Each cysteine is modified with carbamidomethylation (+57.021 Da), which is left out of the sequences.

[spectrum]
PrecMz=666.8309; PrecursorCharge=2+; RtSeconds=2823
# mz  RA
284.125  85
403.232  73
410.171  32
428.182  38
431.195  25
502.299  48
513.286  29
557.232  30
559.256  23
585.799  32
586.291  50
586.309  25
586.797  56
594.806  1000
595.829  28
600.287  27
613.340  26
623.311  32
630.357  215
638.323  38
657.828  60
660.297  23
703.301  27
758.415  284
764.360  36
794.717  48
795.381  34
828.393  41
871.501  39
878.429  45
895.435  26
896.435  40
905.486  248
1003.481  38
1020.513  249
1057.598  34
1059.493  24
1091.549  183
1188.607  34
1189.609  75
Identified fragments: 403.232 = y3 +IDR; 502.299 = y4 +V; 630.357 = y5 +Q; 758.415 = y6 +Q; 905.486 = y7 +F; 1020.513 = y8 +D; 1091.549 = y9 +A; 1188.607 = y10 +P; 594.806 = y10²⁺; 638.323 = y11²⁺ +S; 428.182 = b5; 703.301 = b7 +FQ; 613.340 = y5-NH3; 1003.481 = y8-NH3; 585.799 = y10-H2O²⁺; 586.291 = y10-NH3²⁺; 410.171 = b5-H2O; 557.232 = b6-H2O; 657.828 = p-H2O²⁺; 284.125 = PAD internal; 431.195 = PADF internal; 559.256 = PADFQ internal; 586.797 = y10-NH3²⁺+i
Candidate sequences:
1. GSPADFQQVIDR	99%
Calculated mass: 1331.6470 Da | Error: +0.2 ppm | Bond coverage: 9 of 11 | Neutral mass: 1331.647 Da | Stretches of unproven order: I10-R12

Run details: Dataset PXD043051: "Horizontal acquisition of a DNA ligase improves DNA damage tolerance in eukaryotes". Species: Adineta vaga. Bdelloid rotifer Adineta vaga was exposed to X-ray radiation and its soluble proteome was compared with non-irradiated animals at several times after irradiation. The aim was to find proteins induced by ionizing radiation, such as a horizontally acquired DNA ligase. Conditions of this sample: material: whole animal soluble protein extract. Digestion was done with trypsin. Spectra from timsTOF Pro.